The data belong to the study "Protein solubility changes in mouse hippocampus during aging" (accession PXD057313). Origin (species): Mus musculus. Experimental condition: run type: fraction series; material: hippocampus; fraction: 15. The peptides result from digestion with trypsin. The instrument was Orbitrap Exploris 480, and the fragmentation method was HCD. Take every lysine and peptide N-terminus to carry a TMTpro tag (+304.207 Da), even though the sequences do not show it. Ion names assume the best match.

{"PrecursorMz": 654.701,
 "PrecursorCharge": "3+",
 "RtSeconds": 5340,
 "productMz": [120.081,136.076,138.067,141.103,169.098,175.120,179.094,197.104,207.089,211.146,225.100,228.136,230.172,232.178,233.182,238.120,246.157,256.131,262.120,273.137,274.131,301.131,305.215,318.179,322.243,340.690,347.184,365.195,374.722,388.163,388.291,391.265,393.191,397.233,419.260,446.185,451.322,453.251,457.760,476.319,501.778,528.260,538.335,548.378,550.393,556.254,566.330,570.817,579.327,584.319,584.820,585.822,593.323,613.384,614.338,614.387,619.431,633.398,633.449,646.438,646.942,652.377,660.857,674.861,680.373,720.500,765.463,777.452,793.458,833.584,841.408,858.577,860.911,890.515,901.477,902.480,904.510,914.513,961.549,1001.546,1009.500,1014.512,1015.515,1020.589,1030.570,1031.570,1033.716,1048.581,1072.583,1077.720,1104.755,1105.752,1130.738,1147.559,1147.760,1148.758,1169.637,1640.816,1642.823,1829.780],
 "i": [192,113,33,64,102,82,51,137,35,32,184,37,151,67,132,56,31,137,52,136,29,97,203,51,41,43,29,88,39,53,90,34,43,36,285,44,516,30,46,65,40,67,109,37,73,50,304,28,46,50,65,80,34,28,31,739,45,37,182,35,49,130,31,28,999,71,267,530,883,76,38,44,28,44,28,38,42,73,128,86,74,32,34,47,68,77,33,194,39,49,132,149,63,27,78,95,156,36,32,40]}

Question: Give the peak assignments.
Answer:
- 451.32: y1+ +K
- 614.39: y2+ +Y
- 777.45: y3+ +Y
- 914.51: y4+ +H
- 457.76: y4++
- 1001.55: y5+ +S
- 1072.58: y6+ +A
- 1169.64: y7+ +P
- 419.26: b1+ +N
- 566.33: b2+ +F
- 680.37: b3+ +N
- 793.46: b4+ +L
- 890.52: b5+ +P
- 961.55: b6+ +A
- 1048.58: b7+ +S
- 593.32: b8++ +H
- 674.86: b9++ +Y
- 1030.57: b7-H2O+
- 584.32: b8-H2O++
- 391.27: a1+
- 538.34: a2+
- 652.38: a3+
- 765.46: a4+
- 1020.59: a7+
- 141.10: internal PA-CO
- 169.10: internal PA
- 197.10: internal SH-CO
- 207.09: internal SH-H2O
- 211.15: internal LP
- 225.10: internal SH
- 228.14: internal NL
- 238.12: internal PAS-H2O
- 256.13: internal PAS
- 262.12: internal FN
- 273.14: internal HY-CO
- 301.13: internal HY
- 388.16: internal SHY
- 393.19: internal PASH
- 556.25: internal PASHY
- 120.08: Imm-F
- 136.08: Imm-Y
- 305.22: intact tag
- 584.82: b8-H2O++ 13C
- 1031.57: b7-H2O+ 13C

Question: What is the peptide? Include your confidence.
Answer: NFNLPASHYYK (99%)

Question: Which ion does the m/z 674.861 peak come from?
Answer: m/z 674.861 corresponds to b9++, i.e. the first 9 residues (NFNLPASHY), charge 2+.

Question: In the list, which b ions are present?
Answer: b1, b2, b3, b4, b5, b6, b7, b8 and b9.

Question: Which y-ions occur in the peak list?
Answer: y1, y2, y3, y4, y5, y6 and y7.